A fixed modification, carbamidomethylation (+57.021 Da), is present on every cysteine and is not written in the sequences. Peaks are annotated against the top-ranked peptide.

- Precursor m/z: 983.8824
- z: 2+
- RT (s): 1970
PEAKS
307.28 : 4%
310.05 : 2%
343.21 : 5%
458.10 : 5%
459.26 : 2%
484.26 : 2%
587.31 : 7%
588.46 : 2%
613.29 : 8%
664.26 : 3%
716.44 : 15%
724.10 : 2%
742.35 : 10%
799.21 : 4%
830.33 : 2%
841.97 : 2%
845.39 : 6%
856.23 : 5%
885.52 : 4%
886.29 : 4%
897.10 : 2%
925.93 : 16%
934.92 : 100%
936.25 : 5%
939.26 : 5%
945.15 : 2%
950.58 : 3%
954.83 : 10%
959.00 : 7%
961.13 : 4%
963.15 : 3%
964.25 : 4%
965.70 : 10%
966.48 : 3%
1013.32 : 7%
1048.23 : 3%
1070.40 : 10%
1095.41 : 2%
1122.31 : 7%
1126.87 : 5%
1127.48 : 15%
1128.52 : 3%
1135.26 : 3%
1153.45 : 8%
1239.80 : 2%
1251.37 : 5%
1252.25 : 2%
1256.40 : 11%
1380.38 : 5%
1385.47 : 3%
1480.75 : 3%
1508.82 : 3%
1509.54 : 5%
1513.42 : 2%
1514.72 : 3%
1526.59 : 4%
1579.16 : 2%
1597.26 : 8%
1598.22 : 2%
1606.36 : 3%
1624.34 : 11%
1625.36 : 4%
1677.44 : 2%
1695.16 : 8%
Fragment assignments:
m/z 343.21: y3 +APR
m/z 458.10: y4 +D
m/z 587.31: y5 +E
m/z 716.44: y6 +E
m/z 845.39: y7 +E
m/z 1013.32: y9 +PA
m/z 1070.40: y10 +G
m/z 1127.48: y11 +G
m/z 1256.40: y12 +E
m/z 1385.47: y13 +E
m/z 1514.72: y14 +E
m/z 897.10: b8
m/z 1122.31: b11 +GPA
m/z 1251.37: b12 +E
m/z 1380.38: b13 +E
m/z 1509.54: b14 +E
m/z 1624.34: b15 +D
m/z 484.26: b5-98
m/z 613.29: b6-98
m/z 742.35: b7-98
m/z 799.21: b8-98
m/z 856.23: b9-98
m/z 936.25: b9-18
m/z 1153.45: b12-98
m/z 1526.59: b15-98
m/z 1606.36: b15-18
m/z 1677.44: b16-18
m/z 934.92: p-98(2+)
m/z 459.26: y4 iso1
m/z 588.46: y5 iso1
m/z 1128.52: y11 iso1
m/z 1252.25: b12 iso1
m/z 1625.36: b15 iso1
Sequences that fit: {"GVES[Phospho]EEEGGPAEEEDAPR": "very high"}
Mods: phosphorylation on S4
Elemental formula: C75H116N21O39P
Monoisotopic mass: 1965.7477 Da
Share of listed intensity explained: 68%
Bonds covered: 11 of 17
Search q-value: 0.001
From protein: DNA polymerase iota (Poli, G8DM25)
Location: 2-19
Order not fixed by the main ion series: G1-S4, P10-A11, A16-R18

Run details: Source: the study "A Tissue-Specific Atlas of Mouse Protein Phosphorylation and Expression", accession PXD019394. This sample is of Mus musculus origin. Sample conditions: run type: fraction series; material: testis; extract: phosphopeptides, SCX-IMAC enrichment; fraction: 4. Proteins were proteolysed with trypsin. For these measurements the instrument was LTQ Orbitrap and fragmentation was done by CID. Fragment tolerance: 0.5 m/z.